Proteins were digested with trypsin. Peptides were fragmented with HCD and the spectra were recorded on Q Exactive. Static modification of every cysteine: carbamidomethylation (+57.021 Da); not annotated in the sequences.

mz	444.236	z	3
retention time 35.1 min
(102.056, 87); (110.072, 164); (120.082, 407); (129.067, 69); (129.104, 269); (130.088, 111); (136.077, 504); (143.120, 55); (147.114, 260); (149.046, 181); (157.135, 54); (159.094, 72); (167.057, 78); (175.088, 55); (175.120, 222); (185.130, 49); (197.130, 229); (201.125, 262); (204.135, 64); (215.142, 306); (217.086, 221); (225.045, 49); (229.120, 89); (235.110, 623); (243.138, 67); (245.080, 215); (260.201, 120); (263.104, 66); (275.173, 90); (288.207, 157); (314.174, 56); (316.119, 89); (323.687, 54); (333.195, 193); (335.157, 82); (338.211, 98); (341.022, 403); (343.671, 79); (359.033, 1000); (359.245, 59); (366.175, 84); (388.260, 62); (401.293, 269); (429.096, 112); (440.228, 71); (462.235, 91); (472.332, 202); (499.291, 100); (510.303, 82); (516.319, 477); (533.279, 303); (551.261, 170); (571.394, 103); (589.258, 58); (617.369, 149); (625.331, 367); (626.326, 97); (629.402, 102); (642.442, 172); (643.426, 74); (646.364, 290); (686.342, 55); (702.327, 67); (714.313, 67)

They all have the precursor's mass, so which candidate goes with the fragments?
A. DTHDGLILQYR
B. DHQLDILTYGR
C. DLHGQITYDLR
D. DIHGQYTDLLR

D. Matching the b and y ions to the spectrum gives 2 for A, 1 for B, 5 for C and 9 for D.

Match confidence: 99%
Peak identities: 175.120 = y1; 288.207 = y2; 401.293 = y3; 516.319 = y4; 617.369 = y5; 229.120 = b2; 366.175 = b3; 551.261 = b5; 714.313 = b6; 499.291 = y4-NH3; 201.125 = a2; 110.072 = H immonium; 136.077 = Y immonium